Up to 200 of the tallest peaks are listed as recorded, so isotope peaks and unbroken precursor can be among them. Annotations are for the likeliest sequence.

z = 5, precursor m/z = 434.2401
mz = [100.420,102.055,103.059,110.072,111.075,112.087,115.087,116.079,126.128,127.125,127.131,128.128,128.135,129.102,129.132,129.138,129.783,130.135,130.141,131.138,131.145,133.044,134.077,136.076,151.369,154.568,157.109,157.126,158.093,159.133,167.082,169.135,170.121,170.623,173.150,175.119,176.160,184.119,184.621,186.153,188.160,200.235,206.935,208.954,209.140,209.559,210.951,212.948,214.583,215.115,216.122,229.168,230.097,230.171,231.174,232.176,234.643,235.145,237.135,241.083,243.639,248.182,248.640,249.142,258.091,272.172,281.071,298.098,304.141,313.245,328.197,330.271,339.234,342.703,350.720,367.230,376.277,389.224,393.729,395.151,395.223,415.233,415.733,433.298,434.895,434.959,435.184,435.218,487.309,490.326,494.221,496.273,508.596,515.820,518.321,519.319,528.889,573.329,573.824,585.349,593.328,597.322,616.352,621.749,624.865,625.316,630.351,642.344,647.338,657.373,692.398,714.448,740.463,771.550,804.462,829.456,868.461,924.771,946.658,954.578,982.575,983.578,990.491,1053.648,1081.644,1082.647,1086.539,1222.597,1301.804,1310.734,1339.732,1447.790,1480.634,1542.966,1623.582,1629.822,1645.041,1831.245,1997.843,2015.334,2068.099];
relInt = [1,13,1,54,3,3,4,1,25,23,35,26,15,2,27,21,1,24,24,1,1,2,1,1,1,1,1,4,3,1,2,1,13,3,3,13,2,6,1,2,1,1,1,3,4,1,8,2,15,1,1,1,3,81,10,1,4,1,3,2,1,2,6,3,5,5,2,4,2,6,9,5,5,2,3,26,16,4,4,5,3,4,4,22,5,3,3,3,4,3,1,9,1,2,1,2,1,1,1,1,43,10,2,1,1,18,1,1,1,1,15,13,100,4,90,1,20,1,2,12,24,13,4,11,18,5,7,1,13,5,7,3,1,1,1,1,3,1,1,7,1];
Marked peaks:
- 376.277: y1+ +K(tmt)
- 593.328: y3+ +C(cam)G
- 692.398: y4+ +V
- 829.456: y5+ +H
- 415.233: y5++
- 1086.539: y7+ +PC(cam)
- 367.230: b1+ +(tmt)-H
- 184.119: b1++
- 496.273: b2+ +E
- 248.640: b2++
- 625.316: b3+ +E
- 982.575: b4+ +K(tmt)
- 328.197: b4+++
- 1081.644: b5+ +V
- 339.234: a1+
- 597.322: a3+
- 954.578: a4+
- 1053.648: a5+
- 395.151: int. PC(cam)H
- 494.221: int. VPC(cam)H
- 616.352: int. EEK(tmt)
- 102.055: immonium E
- 110.072: immonium H
- 133.044: immonium C(cam)
- 230.171: cleaved tag
- 126.128: tag reporter
- 127.125: tag reporter
- 127.131: tag reporter
- 128.128: tag reporter
- 128.135: tag reporter
- 129.132: tag reporter
- 129.138: tag reporter
- 130.135: tag reporter
- 130.141: tag reporter
- 131.138: tag reporter
- 131.145: tag reporter
- 103.059: immonium E 13C
- 111.075: immonium H 13C
- 184.621: b1++ 13C
- 231.174: cleaved tag 13C
- 232.176: cleaved tag 13C2
- 249.142: b2++ 13C
- 415.733: y5++ 13C
- 983.578: b4+ 13C
- 1082.647: b5+ 13C
Matches:
#1 (tmt)-HEEK(tmt)VPC(cam)HVC(cam)GK(tmt), 0.99
Elemental formula: C85[13C]12H158N23[15N]3O25S2; Theoretical neutral mass: 2166.1646 Da; Backbone bonds with an ion: 9 of 11; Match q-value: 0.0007; Protein: Myc-associated zinc finger protein (MAZ, P56270); Precursor neutral mass: 2166.164 Da; Order taken from the database: P6-C7, C10-G11

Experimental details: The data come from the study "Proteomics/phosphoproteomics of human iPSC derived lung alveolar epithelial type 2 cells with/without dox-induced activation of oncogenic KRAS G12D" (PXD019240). Sample species: Homo sapiens. Conditions of this sample: strain: iPSC line with NKX2-1 GFP and SFTPC tdTomato reporters; material: iPSC-derived alveolar epithelial type 2 cells; genotype: doxycycline-inducible KRAS G12D in AAVS1; extract: whole proteome; tmt mix: doxycycline vs vehicle. Proteins were proteolysed with trypsin. The mass spectrometer was Q Exactive HF-X. Fragments with a clear isotope pattern were recalculated as singly charged ions.